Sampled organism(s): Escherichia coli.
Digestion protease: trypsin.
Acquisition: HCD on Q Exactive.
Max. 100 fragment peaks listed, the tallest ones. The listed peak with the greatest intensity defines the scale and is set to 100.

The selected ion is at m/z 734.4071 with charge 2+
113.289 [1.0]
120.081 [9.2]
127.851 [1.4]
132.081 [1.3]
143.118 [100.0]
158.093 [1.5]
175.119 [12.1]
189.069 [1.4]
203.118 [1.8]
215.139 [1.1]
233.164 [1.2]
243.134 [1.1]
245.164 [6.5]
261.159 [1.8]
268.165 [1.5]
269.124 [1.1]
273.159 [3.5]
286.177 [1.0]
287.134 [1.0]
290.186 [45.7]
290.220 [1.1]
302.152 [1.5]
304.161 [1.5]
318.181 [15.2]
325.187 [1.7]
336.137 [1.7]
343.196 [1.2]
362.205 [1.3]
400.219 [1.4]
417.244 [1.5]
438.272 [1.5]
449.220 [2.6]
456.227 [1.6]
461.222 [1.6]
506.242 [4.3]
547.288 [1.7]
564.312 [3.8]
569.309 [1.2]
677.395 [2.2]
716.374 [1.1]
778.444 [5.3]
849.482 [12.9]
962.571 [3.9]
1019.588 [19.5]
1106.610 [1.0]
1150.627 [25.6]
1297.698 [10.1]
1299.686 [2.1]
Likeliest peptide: (+57.02)-IFMGLATIFLER
Assignment confidence: 0.85
Close rivals: none of these (0.15)
Precursor mass error: +2.8 ppm
Backbone bonds with an ion: 11 of 11
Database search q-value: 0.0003
Precursor neutral mass: 1466.800 Da
Order not fixed by the main ion series: none
What each peak is: 120.081: immonium F, 143.118: a1, 158.093: y1-NH3, 175.119: y1, 189.069: MG internal, 215.139: TI internal, 233.164: IF-CO internal, 243.134: LE internal, 261.159: IF internal, 268.165: LAT-H2O internal, 286.177: LAT internal, 287.134: y2-NH3, 290.186: a2, 302.152: MGL internal, 304.161: y2, 318.181: b2, 336.137: FMG internal, 343.196: GLAT internal, 362.205: TIF internal, 400.219: y3-NH3, 417.244: y3, 449.220: b3, 506.242: b4, 547.288: y4-NH3, 564.312: y4, 677.395: y5, 778.444: y6, 849.482: y7, 962.571: y8, 1019.588: y9, 1150.627: y10, 1297.698: y11